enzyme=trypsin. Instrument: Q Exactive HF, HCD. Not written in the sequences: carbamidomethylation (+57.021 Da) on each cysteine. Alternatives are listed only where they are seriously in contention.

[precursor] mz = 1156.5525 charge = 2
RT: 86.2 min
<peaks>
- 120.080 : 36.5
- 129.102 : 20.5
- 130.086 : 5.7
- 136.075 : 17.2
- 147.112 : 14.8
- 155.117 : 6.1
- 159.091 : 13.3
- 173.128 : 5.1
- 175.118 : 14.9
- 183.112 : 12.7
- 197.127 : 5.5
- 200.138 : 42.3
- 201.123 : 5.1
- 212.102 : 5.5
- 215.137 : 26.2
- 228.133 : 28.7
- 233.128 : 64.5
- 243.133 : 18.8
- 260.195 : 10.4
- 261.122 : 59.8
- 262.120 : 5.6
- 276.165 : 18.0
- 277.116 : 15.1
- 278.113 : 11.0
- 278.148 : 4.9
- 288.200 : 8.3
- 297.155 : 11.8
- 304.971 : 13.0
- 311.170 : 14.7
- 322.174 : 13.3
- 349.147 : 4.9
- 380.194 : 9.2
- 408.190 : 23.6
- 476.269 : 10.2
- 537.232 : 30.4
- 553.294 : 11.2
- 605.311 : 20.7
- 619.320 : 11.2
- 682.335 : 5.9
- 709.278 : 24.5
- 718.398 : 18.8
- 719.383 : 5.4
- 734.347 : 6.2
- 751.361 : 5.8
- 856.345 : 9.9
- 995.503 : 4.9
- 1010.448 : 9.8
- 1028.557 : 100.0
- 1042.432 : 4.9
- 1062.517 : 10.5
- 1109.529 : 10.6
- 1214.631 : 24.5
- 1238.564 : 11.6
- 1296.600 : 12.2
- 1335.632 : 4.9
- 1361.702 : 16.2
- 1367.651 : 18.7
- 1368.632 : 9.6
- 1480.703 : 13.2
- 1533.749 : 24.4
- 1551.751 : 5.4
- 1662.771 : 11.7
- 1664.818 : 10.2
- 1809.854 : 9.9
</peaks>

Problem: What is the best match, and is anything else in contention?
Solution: ELPYFEGDFWPNVLEESIK
Probability correct: 99%

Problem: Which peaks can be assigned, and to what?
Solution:
120.080	immonium F
129.102	y1-H2O
130.086	y1-NH3
136.075	immonium Y
147.112	y1
159.091	immonium W
215.137	a2
243.133	b2
260.195	y2
311.170	internal PNV
322.174	b3-H2O
408.190	internal PYF
476.269	y4
537.232	internal PYFE
553.294	internal PNVLE
605.311	y5
682.335	internal PNVLEE
709.278	internal PYFEGD
718.398	y6
1028.557	y9
1214.631	y10
1361.702	y11
1533.749	y13
1809.854	y15